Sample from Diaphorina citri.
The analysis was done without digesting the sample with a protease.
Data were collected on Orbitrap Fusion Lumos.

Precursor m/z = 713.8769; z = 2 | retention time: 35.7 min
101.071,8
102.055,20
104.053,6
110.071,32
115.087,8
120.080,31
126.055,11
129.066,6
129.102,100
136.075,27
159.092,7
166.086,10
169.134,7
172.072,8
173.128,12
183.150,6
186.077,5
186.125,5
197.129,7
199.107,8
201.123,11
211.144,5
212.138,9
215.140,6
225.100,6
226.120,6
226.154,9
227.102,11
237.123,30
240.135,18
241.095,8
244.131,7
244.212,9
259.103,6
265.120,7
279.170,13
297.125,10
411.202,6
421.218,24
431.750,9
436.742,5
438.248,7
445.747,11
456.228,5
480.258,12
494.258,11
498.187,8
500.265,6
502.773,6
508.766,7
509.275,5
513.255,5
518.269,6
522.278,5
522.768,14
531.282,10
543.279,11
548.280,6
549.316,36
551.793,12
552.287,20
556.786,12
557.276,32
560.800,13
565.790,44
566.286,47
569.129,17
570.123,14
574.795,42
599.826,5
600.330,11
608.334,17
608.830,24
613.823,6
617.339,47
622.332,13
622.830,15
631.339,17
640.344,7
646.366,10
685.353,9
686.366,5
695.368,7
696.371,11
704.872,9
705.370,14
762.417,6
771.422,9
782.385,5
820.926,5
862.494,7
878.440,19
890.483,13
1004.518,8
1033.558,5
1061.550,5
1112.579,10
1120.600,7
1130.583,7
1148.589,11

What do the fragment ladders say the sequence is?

The precursor has m/z 713.8769 and charge 2+, which gives a neutral mass of 1425.739 Da.

y series, reading in from the C-terminus, initial value water plus a proton (19.018):
y1 166.086: +147.068 = F
y2 279.170: +113.084 = L/I
y ion 878.440: +599.270 = a stretch that the mass alone does not identify
What is left from the last y ion to MH+: 548.31 = a stretch that the mass alone does not identify

b series read N-terminus first; origin at a proton (1.007):
b2 265.120: +264.113 = a mass that would fit T + Y
b3 421.218: +156.098 = R
b4 549.316: +128.098 = K
b5 646.366: +97.050 = P
b7 890.483: +244.117 = a mass that would fit F + P, or L/I + M
b8 1004.518: +114.035 = N
b9 1061.550: +57.032 = G
b10 1148.589: +87.039 = S
(MH+ - H2O) less the final b ion: 260.15 = a mass that would fit F + L/I

Together the steps give <264.113>RKP<244.117>NGSLF, with each open stretch written as its mass. L is written for L/I.

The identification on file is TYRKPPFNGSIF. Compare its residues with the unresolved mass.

TY accounts for the 264.113 gap (calc. 264.111).
PF accounts for the 244.117 gap (calc. 244.121).
Calculated mass 1425.740 Da; observed 1425.739 Da.

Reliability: 0.99
Explained peaks: {"immonium F": 120.08, "immonium Y": 136.08, "y1": 166.09, "a2": 237.12, "int(NGS)": 259.10, "b2": 265.12, "y2": 279.17, "b3": 421.22, "b7-18^2+": 436.74, "b7^2+": 445.75, "b8-17^2+": 494.26, "b8^2+": 502.77, "b9-18^2+": 522.28, "b9-17^2+": 522.77, "b9^2+": 531.28, "b4": 549.32, "b10-18^2+": 565.79, "b10-17^2+": 566.29, "b10^2+": 574.80, "b11-18^2+": 622.33, "b11-17^2+": 622.83, "b11^2+": 631.34, "b5": 646.37, "prec-18^2+": 704.87, "prec-17^2+": 705.37, "a7": 862.49, "y8": 878.44, "b7": 890.48, "b8": 1004.52, "a9": 1033.56, "b9": 1061.55, "b10-18": 1130.58, "b10": 1148.59}